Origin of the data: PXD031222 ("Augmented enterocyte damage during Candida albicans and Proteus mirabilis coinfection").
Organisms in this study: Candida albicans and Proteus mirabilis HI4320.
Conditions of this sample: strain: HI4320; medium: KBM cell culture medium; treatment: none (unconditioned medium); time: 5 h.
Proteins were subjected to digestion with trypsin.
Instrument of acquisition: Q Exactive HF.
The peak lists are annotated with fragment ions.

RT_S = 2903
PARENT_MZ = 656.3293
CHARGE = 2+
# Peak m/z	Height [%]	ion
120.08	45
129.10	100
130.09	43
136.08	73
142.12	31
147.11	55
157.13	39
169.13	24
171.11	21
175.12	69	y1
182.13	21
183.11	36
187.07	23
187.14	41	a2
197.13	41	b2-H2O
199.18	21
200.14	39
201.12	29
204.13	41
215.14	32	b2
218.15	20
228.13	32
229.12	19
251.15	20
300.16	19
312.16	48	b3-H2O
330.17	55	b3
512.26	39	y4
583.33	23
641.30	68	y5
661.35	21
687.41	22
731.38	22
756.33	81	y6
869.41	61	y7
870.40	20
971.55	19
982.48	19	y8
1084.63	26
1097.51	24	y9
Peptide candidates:
#1 LTDLLDEAHER 0.99
Monoisotopic mass: 1310.6466 Da
Mass error: -2.0 ppm
Bonds covered: 7 of 10
Protein match: Arginine--tRNA ligase (argS, B4ETN5)
Neutral mass: 1310.644 Da
Order not shown by the fragments: L1-T2, A8-E10